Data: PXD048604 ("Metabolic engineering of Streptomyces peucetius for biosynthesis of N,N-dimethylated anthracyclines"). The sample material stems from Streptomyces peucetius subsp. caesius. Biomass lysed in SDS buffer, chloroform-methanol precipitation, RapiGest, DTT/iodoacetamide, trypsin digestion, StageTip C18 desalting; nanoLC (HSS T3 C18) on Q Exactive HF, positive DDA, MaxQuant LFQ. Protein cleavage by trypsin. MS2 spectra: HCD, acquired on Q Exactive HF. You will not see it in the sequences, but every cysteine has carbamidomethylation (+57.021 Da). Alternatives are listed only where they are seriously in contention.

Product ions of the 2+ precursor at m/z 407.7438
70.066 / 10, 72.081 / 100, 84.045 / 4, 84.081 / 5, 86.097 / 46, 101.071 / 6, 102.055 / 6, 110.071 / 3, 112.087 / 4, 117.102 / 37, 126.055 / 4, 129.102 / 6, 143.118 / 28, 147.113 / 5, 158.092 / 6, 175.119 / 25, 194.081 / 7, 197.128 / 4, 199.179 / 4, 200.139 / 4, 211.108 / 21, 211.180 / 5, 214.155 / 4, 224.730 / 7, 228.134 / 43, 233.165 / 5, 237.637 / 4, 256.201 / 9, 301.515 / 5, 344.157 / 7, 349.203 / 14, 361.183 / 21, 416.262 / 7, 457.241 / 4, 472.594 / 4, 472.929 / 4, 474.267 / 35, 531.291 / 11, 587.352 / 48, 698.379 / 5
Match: VQILGER (0.45); VQLIGER (0.45)
Mass alone cannot separate the I and L versions.
Observed mass: 813.473 Da
What each peak is (best match): [(175.119, "y1"), (361.183, "y3"), (474.267, "y4"), (237.637, "y4^2"), (587.352, "y5"), (228.134, "b2"), (158.092, "y1-17"), (344.157, "y3-17"), (457.241, "y4-17"), (698.379, "y6-17"), (349.203, "y6-18^2"), (211.108, "b2-17"), (200.139, "a2"), (72.081, "imm. V"), (84.045, "imm. E-18"), (86.097, "imm. L/I"), (101.071, "imm. Q"), (102.055, "imm. E"), (112.087, "imm. R-17")]